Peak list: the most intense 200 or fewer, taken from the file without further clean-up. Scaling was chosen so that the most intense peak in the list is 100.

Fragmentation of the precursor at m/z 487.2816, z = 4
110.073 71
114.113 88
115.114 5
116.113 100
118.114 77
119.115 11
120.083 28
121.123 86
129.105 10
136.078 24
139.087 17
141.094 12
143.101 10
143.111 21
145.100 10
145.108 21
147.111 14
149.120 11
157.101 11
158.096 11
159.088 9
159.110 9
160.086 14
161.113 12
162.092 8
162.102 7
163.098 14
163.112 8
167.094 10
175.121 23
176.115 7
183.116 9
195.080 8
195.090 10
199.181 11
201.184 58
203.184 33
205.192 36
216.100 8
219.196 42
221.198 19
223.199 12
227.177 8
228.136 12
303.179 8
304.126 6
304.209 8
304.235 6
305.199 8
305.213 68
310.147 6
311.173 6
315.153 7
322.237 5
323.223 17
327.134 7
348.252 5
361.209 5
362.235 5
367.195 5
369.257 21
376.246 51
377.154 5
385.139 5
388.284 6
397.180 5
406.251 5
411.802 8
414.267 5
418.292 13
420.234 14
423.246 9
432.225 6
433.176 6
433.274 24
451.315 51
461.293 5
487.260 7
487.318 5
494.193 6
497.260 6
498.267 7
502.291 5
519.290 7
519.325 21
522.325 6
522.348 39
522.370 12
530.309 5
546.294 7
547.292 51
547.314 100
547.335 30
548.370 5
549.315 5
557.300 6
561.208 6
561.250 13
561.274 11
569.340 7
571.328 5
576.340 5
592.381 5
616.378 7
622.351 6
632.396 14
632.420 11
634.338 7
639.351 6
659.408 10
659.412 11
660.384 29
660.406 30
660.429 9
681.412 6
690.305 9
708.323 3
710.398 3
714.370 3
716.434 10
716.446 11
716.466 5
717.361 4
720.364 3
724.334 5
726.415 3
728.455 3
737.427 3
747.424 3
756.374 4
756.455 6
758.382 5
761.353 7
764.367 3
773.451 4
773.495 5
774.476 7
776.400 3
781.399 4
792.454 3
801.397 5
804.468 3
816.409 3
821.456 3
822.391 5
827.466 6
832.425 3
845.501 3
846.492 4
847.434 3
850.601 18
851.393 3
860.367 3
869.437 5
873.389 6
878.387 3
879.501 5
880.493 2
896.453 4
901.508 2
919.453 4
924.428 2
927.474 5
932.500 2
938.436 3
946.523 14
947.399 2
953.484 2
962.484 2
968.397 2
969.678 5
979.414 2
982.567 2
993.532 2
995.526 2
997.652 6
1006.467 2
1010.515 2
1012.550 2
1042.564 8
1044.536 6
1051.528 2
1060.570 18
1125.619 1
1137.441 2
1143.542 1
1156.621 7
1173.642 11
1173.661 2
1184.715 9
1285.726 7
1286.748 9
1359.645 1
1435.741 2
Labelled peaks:
451.315 y1+ +K[+304.2054]
522.348 y2+ +A
659.412 y3+ +H
716.434 y4+ +G
423.246 y5++ +E
946.523 y6+ +T
1060.570 y7+ +N
1173.642 y8+ +L
1286.748 y9+ +L
376.246 b1+ +[+304.2054]-A
433.274 b2+ +G
547.314 b3+ +N
660.406 b4+ +I
773.495 b5+ +L
827.466 y5-H2O+
1042.564 y7-H2O+
1156.621 y8-NH3+
756.455 b5-NH3+
348.252 a1+
519.325 a3+
110.073 immonium H
305.213 whole tag
114.113 tag reporter
115.114 tag reporter
116.113 tag reporter
118.114 tag reporter
119.115 tag reporter
121.123 tag reporter
Putative IDs:
- [+304.2054]-AGNILLNTEGHAK[+304.2054] 90%
Error: -12.0 ppm
Share of listed intensity explained: 41%
Bonds covered: 12 of 12
Measured neutral mass: 1945.097 Da

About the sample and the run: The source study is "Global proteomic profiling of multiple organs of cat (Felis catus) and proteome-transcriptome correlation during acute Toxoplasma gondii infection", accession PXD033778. Sample source (organism): Felis catus. Experimental condition: time: 7 days post-infection. The peptides come from proteins digested with trypsin. Recorded on TripleTOF 5600.